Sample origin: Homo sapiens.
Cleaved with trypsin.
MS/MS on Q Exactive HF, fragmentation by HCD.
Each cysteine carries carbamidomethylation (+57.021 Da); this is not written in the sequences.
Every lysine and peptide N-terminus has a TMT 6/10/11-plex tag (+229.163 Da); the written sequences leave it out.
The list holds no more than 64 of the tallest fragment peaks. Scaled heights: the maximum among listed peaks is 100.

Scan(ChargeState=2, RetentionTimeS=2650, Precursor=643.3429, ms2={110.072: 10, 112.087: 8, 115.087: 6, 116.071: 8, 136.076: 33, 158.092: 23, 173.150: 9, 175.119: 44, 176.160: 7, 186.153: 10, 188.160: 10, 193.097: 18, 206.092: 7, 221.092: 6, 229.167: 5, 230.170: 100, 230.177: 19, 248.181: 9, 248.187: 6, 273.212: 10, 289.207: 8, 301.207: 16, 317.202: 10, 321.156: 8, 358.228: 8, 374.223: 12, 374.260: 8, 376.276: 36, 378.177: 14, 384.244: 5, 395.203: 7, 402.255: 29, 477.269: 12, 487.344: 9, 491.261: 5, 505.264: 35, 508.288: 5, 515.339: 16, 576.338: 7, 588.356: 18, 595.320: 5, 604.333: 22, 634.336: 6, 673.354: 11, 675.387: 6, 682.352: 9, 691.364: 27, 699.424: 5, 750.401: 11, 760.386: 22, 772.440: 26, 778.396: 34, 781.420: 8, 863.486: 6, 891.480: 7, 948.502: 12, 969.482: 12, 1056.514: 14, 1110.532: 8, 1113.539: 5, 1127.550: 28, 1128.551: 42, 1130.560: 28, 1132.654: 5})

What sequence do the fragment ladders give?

Since the precursor at m/z 643.3429 has charge 2+, its neutral mass is 1284.671 Da.

Series: y; read from: C-terminus; start: water plus a proton (19.018):
y1 175.119: +156.101 = R
y3 395.203: +220.084 = a gap that fits G + Y (order open)
y4 508.288: +113.085 = L/I
y5 595.320: +87.032 = S
y6 682.352: +87.032 = S
y7 781.420: +99.068 = V
y9 969.482: +188.062 = a gap that fits G + M, or S + T (order open)
What is left from the last y ion to MH+: 316.20 = S with the terminal +229.16

b series from the N-terminal end, starting value H+ (1.007):
b1 317.202: +316.195 = S with the terminal +229.16
b2 374.223: +57.021 = G
b3 505.264: +131.041 = M
b4 604.333: +99.069 = V
b5 691.364: +87.031 = S
b6 778.396: +87.032 = S
b7 891.480: +113.084 = L/I
b8 948.502: +57.022 = G
Last b ion to whole peptide (MH+, less water): 319.17 = a gap that fits R + Y (order open)

Between the cleavages of b 948.502 and y 175.119, by the precursor mass: 163.06 = Y

It matches SGMVSSIGYR, which is 1284.670 Da by calculation. The steps do not tell L from I, so the letters chosen there are not shown by the ladders.

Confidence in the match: high, 99%
Interpreted peaks:
mz,ion
112.09,immonium R-NH3
136.08,immonium Y
158.09,y1-NH3
175.12,y1
193.10,internal GY-CO
221.09,internal GY
230.17,cleaved tag
289.21,a1
317.20,b1
321.16,y2-NH3
374.22,b2
378.18,y3-NH3
395.20,y3
477.27,a3
491.26,y4-NH3
505.26,b3
508.29,y4
576.34,a4
595.32,y5
604.33,b4
634.34,precursor-H2O^2
673.35,b5-H2O
682.35,y6
691.36,b5
750.40,a6
760.39,b6-H2O
778.40,b6
781.42,y7
863.49,a7
891.48,b7
948.50,b8
969.48,y9
Further peaks fit a co-eluting peptide: ATLPSPDK (2+), giving y1 376.28, b2 402.26, b3 515.34, y3 588.36, y4 675.39, b5 699.42, y5 772.44